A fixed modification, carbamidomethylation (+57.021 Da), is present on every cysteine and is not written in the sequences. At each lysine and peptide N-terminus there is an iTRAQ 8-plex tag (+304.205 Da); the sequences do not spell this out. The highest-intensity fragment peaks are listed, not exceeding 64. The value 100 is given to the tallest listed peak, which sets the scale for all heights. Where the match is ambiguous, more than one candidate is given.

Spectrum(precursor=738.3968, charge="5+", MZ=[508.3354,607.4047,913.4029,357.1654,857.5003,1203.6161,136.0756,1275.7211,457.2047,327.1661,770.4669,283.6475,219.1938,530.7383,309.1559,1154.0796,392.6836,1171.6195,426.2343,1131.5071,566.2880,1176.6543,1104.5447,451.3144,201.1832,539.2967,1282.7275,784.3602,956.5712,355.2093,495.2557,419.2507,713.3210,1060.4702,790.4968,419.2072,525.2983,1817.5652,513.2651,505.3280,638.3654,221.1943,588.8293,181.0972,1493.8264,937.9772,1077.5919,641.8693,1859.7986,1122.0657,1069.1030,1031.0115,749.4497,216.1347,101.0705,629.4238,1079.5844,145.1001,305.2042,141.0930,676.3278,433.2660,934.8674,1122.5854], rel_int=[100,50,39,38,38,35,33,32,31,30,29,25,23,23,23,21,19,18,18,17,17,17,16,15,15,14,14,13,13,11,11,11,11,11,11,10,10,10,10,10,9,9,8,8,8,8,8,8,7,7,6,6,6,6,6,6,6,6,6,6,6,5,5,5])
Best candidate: NM(ox)M(ox)AEFAPVKDEGFVVPTQVSYVGK
Probability: 99%
Modifications: oxidation on M2 and oxidation on M3; Mass error: +0.5 ppm; Cleavages seen: 18 of 24; Observed mass: 3686.948 Da; Order taken from the database: P8-D11, E12-G13, P17-Q19
Fragment matches: y(2) (508.34) | y(3) (607.40) | b(5) (913.40) | y(5) (857.50) | b(16)++ (1203.62) | imm. Y (136.08) | internal-PTQ (327.17) | y(4) (770.47) | internal-PTQ-H2O (309.16) | b(15)++ (1154.08) | internal-VPTQ (426.23) | b(7) (1131.51) | b(2) (566.29) | b(14)++ (1104.54) | y(1) (451.31) | y(9) (1282.73) | b(4) (784.36) | y(6) (956.57) | b(1) (419.25) | b(3) (713.32) | b(6) (1060.47) | internal-PTQVS (513.27) | b(11)++ (937.98) | y(9)++ (641.87) | b(13)++ (1031.01) | imm. Q (101.07) | internal-PVK (629.42) | internal-PTQVSY (676.33)

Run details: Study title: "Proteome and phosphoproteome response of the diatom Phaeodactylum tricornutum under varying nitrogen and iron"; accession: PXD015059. Origin (species): Phaeodactylum tricornutum. MS used: LTQ Orbitrap Velos.